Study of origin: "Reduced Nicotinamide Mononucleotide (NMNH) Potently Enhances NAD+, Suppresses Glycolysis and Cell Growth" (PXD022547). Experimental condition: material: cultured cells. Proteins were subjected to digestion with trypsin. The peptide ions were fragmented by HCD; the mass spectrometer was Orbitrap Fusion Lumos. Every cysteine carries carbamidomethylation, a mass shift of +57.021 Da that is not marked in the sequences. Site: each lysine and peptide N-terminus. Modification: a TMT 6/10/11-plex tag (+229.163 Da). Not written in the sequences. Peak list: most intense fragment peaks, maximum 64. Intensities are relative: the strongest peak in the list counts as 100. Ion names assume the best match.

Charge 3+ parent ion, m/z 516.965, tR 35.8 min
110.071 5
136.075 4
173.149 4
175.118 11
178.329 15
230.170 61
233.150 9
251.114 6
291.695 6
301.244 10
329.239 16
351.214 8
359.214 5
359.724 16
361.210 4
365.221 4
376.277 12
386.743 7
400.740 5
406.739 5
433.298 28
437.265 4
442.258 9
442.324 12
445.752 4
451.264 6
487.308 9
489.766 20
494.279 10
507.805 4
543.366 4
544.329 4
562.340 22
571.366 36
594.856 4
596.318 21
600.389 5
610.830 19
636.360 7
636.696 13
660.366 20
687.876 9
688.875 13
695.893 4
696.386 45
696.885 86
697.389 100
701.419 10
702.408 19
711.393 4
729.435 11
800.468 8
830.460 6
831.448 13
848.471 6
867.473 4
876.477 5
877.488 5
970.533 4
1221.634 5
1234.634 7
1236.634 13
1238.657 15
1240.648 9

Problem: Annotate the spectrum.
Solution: tag ion (230.170), a_1 (301.244), b_1 (329.239), y_4-NH3^2 (351.214), y_4^2 (359.724), y_1 (376.277), y_2 (433.298), b_2 (442.324), y_6^2 (489.766), b_6^2 (494.279), a_3 (543.366), y_3-H2O (544.329), y_3 (562.340), b_3 (571.366), y_8^2 (610.830), y_4-NH3 (701.419), b_4 (702.408), y_5-NH3 (830.460), b_5 (831.448), b_6-NH3 (970.533)

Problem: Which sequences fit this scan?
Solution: VIEMEREGK (high, 99%)

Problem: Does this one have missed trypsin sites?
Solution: Total missed: 1 (after R6).

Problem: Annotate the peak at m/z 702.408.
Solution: At m/z 702.408: b_4, corresponding to the first 4 residues (VIEM), charge 1+.